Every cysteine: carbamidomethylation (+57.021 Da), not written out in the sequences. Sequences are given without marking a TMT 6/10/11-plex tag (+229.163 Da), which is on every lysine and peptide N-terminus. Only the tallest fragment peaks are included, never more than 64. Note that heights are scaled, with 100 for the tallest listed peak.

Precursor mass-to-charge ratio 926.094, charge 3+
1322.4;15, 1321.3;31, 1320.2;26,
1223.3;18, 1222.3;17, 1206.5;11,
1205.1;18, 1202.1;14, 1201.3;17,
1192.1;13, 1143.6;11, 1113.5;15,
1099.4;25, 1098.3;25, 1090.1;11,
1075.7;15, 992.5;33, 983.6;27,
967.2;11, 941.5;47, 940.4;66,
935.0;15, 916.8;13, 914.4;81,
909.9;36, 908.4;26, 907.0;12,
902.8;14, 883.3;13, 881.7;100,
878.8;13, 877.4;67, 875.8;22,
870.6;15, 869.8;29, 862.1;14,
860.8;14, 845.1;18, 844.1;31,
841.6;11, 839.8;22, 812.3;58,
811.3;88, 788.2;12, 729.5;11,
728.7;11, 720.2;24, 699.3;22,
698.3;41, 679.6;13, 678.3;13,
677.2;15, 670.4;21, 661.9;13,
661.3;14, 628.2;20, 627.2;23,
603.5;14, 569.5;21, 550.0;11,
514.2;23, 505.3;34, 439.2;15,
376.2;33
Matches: {"NGILAIEGTGSDVDDDMS(ph)GDEK": "firm, 99%"}
Modified residues: phosphorylation on S18
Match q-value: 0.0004
From protein: Ubiquitin carboxyl-terminal hydrolase 9X (Usp9x, P70398)
Residues: 1583-1604
Taxon: Mus musculus
Order taken from the database: N1-I3, G8-T9, G10-D12, D16-M17, G19-D20
Labelled peaks:
376.2: y_1
439.2: y_6-H3PO4²⁺
505.3: y_2
514.2: b_3
627.2: b_4
670.4: b_12-H2O²⁺ or a_5
677.2: y_4
679.6: b_12²⁺
698.3: b_5
699.3: b_5 13C
728.7: b_13²⁺
811.3: b_6 or y_12²⁺
839.8: y_13²⁺
844.1: y_5
845.1: y_5 13C
869.8: y_15-H3PO4²⁺
940.4: b_7
941.5: b_7 13C
983.6: y_16²⁺
1075.7: y_18²⁺
1090.1: y_7
1098.3: b_9
1201.3: b_21²⁺
1205.1: y_8
1222.3: y_9-H3PO4
1320.2: y_9
1321.3: y_10-H3PO4
1322.4: y_10-H3PO4 13C

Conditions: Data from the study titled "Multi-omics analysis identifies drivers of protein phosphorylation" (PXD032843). Taxonomy: Mus musculus. Conditions of this sample: strain: Collaborative Cross strains (mixed in multiplex); material: liver; treatment: fasted 6 hours; extract: Fe-NTA phosphopeptide enrichment; multiplexed samples: male and female mice of 58 Collaborative Cross strains plus pooled reference. The peptides come from proteins digested with trypsin. The data were collected using CID fragmentation. Fragment tolerance: 0.5 m/z.